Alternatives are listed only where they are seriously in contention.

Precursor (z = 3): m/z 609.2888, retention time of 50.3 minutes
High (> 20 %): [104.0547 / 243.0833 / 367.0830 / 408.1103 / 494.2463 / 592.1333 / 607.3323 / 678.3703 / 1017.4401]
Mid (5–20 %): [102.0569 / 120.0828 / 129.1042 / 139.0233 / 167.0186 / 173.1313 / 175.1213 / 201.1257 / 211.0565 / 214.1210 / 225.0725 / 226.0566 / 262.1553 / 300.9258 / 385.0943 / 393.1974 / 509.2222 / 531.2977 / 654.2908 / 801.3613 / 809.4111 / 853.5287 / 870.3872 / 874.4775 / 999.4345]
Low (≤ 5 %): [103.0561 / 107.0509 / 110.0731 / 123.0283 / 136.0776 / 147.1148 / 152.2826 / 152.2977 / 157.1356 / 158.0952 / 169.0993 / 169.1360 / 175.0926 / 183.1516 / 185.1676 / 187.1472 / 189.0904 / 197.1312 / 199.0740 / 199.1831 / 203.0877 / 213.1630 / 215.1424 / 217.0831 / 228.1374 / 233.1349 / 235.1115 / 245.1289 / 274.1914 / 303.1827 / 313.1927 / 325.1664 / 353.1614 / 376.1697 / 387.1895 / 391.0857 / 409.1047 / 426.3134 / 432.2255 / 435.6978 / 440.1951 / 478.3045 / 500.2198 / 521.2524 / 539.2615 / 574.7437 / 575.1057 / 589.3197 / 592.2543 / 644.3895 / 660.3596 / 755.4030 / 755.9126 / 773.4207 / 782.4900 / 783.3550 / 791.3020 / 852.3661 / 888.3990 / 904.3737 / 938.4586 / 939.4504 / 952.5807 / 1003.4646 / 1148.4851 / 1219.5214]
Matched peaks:
ion	m/z
y1	175.1213
y2	262.1553
y3	393.1974
y4	494.2463
y5	607.3323
y6	678.3703
y7	809.4111
y8	938.4586
b4	353.1614
b5	440.1951
b6	539.2615
b7	654.2908
b8	801.3613
b9	888.3990
b10	1017.4401
b10^2+	509.2222
b11	1148.4851
b11^2+	574.7437
b12	1219.5214
y1-NH3	158.0952
y2-NH3	245.1289
y3-NH3	376.1697
y5-H2O	589.3197
y6-H2O	660.3596
b6-H2O	521.2524
b8-H2O	783.3550
b9-H2O	870.3872
b9-H2O^2+	435.6978
b10-H2O	999.4345
b10-H2O^2+	500.2198
a4	325.1664
imm(E)	102.0569
imm(M)	104.0547
imm(H)	110.0731
imm(F)	120.0828
Sequence: SAGHSVDFSEMALTMSR
Reliability: confident
Mods: none; Monoisotopic mass: 1824.8135 Da; Explained intensity: 40%; Protein: Global transcriptional regulator CodY (codY, A0A1D2KW56); Position in protein: 19-35; Species: Brochothrix thermosphacta
Likely co-fragmented peptide: KLLAPGTTAVTELVEQR (3+, m/z 609.36): y2 303.1827, b4 426.3134, y3 432.2255, y4 531.2977, y6 773.4207, b8 782.4900, b9 853.5287, y7 874.4775

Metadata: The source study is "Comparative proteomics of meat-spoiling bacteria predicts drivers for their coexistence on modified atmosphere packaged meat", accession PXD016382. Experimental condition: material: bacterial cells; medium: meat simulation medium; time: exponential growth phase. Proteolysis was carried out with trypsin. Tandem mass spectra were obtained on Q Exactive HF-X by means of HCD fragmentation.